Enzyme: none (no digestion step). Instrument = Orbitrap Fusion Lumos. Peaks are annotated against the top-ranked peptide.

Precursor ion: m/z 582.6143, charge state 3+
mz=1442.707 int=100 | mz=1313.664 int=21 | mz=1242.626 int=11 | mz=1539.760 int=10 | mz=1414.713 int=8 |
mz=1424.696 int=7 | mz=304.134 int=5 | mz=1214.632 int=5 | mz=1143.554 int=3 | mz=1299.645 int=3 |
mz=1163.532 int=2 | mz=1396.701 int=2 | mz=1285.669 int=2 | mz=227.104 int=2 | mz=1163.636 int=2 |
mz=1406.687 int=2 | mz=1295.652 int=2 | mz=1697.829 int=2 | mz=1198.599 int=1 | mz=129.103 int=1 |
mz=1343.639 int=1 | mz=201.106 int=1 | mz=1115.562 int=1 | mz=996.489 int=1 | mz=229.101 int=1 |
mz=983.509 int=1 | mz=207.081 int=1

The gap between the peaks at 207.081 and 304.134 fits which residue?
gap=97.053; residue=proline (P); residue mass=97.053

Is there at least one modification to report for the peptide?
Yep: acetylation on the N-terminus.

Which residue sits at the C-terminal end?
Glycine, written G.

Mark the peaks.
[(207.081, "y2"), (304.134, "y3"), (996.489, "b8"), (1143.554, "b9"), (1242.626, "b10"), (1313.664, "b11"), (1442.707, "b12"), (1539.760, "b13"), (227.104, "b2-H2O"), (1295.652, "b11-H2O"), (1424.696, "b12-H2O"), (1115.562, "a9"), (1214.632, "a10"), (1285.669, "a11"), (1414.713, "a12"), (201.106, "int. PM-CO"), (229.101, "int. PM")]

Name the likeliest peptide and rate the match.
[Acetyl]-TTSQKHRDFVAEPMG
How sure: 0.99

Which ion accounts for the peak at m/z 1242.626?
For m/z 1242.626, the assignment is b10: the first 10 residues (TTSQKHRDFV), charge 1+.

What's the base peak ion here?
The signal at m/z 1442.707 is annotated b12: the first 12 residues (TTSQKHRDFVAE), charge 1+.

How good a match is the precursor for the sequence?
Computed m/z 582.6140, giving +0.5 ppm error.